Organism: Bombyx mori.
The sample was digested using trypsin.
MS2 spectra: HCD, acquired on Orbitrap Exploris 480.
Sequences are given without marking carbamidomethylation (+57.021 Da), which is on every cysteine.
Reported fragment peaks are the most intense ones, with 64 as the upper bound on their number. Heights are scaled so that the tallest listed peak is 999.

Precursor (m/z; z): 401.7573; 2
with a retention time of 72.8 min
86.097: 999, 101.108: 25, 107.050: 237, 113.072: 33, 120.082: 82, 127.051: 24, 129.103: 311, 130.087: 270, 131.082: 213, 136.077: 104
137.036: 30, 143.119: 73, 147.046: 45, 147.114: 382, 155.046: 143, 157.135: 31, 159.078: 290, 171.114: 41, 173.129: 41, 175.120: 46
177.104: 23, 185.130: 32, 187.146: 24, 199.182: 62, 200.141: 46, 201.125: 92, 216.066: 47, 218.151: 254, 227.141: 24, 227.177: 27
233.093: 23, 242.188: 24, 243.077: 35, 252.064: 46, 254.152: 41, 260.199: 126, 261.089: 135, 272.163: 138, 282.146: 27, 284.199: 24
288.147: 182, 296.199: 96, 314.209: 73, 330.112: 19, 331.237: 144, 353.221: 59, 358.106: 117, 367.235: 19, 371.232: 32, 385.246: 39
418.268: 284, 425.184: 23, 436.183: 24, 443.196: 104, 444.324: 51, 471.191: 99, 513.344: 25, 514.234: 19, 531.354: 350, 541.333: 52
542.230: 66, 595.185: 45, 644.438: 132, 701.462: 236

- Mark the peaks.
  147.114 -> y1 | 218.151 -> y2 | 331.237 -> y3 | 418.268 -> y4 | 531.354 -> y5 | 644.438 -> y6 | 701.462 -> y7 | 159.078 -> b2 | 272.163 -> b3 | 385.246 -> b4 | 129.103 -> y1-H2O | 130.087 -> y1-NH3 | 200.141 -> y2-H2O | 201.125 -> y2-NH3 | 314.209 -> y3-NH3 | 513.344 -> y5-H2O | 254.152 -> b3-H2O | 367.235 -> b4-H2O | 131.082 -> a2 | 143.119 -> int(GL-CO) | 157.135 -> int(LA-CO) | 171.114 -> int(GL) | 185.130 -> int(LA) | 199.182 -> int(LL-CO) | 227.177 -> int(LL) | 284.199 -> int(GLL) | 371.232 -> int(GLLS) | 86.097 -> imm. L/I | 101.108 -> imm. K

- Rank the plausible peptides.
  TGLLSLAK
Probability: 99%

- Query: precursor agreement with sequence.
  Against the calculated m/z of 401.7553, the error is +5.0 ppm.

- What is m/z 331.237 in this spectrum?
  m/z 331.237 corresponds to y3, i.e. the last 3 residues (LAK), charge 1+.

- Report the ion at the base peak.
  It is imm. L/I at m/z 86.097: the immonium ion of leucine or isoleucine.